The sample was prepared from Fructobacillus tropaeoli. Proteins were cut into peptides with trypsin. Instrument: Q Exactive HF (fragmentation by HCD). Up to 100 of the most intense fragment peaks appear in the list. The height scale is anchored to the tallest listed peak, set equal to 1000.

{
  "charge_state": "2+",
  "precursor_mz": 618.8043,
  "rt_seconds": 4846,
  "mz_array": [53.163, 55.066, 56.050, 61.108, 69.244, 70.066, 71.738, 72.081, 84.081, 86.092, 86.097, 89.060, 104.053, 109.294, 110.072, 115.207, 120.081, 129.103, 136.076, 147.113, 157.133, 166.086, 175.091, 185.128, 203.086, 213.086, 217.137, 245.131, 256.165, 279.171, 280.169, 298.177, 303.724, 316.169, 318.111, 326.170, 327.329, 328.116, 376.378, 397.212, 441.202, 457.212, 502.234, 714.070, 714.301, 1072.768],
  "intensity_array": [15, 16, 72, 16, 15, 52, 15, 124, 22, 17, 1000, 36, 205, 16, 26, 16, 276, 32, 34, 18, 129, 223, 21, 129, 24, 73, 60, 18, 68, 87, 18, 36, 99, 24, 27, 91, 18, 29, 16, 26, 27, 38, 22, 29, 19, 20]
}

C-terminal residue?
That is phenylalanine (F).

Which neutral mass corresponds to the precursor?
1235.594 Da, which is the difference m/z − 1.00728 multiplied by 2.

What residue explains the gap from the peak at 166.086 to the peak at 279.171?
Spacing 113.085 -> leucine or isoleucine (L/I), residue mass 113.084.

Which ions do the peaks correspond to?
- immonium P, 70.066
- immonium L/I, 86.097
- immonium M, 104.053
- immonium F, 120.081
- a2, 157.133
- y1, 166.086
- int(AM-CO), 175.091
- b2, 185.128
- int(AM), 203.086
- int(DP), 213.086
- int(IM-CO), 217.137
- int(IM), 245.131
- b3, 256.165
- y2, 279.171
- int(LAM), 316.169
- int(AMD), 318.111
- int(PDI), 326.170
- int(DPD), 328.116
- int(PDIM), 457.212
- b5, 502.234

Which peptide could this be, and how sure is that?
ALAMDPDIMLF (prob. 0.99)

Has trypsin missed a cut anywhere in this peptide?
Zero missed sites.

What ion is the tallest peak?
m/z 86.097 represents immonium L/I, namely the immonium ion of leucine or isoleucine.